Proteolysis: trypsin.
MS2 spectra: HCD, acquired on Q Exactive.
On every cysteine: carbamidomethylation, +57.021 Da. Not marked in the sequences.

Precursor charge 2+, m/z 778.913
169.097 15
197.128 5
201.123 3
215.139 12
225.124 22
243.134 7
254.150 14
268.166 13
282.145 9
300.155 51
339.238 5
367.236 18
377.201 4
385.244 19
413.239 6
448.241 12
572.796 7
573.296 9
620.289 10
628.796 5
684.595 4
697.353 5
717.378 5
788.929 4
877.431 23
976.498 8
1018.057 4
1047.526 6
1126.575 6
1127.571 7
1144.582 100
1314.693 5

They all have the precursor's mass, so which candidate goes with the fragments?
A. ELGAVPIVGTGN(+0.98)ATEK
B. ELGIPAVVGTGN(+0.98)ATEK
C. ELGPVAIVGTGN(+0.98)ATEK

It's B: ELGIPAVVGTGN(+0.98)ATEK. Matches among the b and y ions: 7 for A, 12 for B and 7 for C.

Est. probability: 0.98
Peak identities:
y3	377.201
y4	448.241
y6	620.289
y9	877.431
y10	976.498
y11	1047.526
y12	1144.582
y12 2+	572.796
y14	1314.693
b2	243.134
b3	300.155
b4	413.239
y12-H2O	1126.575
y12-NH3	1127.571
b2-H2O	225.124
b3-H2O	282.145
a2	215.139
a4	385.244
int. PA	169.097
int. GIP	268.166
int. PAVV	367.236
y12 2+ iso1	573.296